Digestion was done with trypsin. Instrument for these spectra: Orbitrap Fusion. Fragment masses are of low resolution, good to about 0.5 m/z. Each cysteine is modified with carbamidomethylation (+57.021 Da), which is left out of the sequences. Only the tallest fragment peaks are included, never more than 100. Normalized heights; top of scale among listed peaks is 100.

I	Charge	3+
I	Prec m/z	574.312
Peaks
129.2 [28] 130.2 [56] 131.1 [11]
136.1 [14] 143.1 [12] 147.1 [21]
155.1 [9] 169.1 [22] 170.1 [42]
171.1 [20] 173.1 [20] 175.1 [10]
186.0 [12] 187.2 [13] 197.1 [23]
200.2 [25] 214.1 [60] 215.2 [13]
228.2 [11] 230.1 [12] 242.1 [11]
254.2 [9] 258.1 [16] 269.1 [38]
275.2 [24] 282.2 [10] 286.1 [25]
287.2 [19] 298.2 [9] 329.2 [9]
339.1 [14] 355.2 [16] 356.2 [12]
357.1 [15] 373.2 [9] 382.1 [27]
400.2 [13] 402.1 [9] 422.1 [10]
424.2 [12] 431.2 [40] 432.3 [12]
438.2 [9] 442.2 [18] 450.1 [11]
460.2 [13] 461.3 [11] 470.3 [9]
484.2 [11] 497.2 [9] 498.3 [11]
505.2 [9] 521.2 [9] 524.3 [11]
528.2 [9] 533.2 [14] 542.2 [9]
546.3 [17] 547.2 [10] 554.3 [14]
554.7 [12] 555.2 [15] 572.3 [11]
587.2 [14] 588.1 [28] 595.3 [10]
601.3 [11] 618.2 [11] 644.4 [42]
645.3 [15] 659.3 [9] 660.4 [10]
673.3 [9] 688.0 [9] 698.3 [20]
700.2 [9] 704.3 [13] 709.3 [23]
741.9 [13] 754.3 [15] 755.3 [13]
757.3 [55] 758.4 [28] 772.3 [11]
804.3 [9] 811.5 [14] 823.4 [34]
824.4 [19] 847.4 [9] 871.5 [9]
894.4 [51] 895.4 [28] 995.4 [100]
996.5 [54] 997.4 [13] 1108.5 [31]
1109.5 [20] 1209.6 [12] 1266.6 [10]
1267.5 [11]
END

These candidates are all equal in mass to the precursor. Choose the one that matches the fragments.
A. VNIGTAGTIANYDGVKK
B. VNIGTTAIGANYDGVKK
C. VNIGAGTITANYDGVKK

Result: C, VNIGAGTITANYDGVKK. A count of matched b and y ions gives 15 for A, 14 for B and 19 for C.

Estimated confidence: 99%
Peaks accounted for:
- y9, 995.4
- b2, 214.1
- y9 isotope, 996.5
- y8, 894.4
- y4, 431.2
- y7, 823.4
- y10, 1108.5
- y8 isotope, 895.4
- y2, 275.2
- b2-NH3, 197.1
- y6, 709.3
- y1, 147.1
- y10 isotope, 1109.5
- y7 isotope, 824.4
- y5, 546.3
- y2-NH3, 258.1
- y15(2+), 754.3
- y16(2+), 811.5
- Y immonium, 136.1
- y4 isotope, 432.3
- y10(2+), 554.7
- a2, 186.0
- y11, 1209.6
- b7-H2O, 595.3
- y12, 1266.6
- b5-NH3, 438.2